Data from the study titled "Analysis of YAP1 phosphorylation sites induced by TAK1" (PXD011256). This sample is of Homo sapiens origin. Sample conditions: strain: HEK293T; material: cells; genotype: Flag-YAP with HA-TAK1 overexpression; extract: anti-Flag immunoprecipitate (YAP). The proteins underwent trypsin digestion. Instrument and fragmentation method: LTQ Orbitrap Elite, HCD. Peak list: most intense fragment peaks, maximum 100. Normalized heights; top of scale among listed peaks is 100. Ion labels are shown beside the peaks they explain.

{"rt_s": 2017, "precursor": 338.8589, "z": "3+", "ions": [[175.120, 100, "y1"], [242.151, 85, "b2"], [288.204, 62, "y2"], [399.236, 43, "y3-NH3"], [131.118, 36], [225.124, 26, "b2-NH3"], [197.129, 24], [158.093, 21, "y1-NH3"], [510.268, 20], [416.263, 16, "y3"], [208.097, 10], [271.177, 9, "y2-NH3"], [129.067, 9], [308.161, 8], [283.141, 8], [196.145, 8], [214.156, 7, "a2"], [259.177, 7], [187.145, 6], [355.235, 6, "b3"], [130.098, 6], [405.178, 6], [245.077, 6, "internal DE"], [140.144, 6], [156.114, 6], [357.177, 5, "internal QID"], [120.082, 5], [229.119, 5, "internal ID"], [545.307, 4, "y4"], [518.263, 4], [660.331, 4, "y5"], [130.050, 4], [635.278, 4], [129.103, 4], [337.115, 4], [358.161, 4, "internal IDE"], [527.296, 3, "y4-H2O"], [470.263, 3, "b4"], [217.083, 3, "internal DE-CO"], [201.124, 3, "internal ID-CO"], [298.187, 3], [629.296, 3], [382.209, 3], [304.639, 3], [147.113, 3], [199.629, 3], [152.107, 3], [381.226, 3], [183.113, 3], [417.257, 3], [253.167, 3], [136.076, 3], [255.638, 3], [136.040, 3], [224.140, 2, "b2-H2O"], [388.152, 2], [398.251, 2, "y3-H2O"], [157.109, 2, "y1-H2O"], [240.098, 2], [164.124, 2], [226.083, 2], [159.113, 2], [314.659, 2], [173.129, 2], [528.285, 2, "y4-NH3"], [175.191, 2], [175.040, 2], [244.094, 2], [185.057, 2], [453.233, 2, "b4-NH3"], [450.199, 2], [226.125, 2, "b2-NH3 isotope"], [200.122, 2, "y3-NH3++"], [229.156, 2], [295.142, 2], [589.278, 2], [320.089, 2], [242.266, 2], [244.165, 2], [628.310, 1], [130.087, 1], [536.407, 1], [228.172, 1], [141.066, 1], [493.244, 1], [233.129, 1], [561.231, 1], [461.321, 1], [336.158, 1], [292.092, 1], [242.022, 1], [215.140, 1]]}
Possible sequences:
* LQIDEQLR [99%]
Formula: C43H75N13O15; Matched intensity: 61%; Cleavages seen: 6 of 7; Precursor neutral mass: 1013.555 Da; Order not fixed by the main ion series: L1-Q2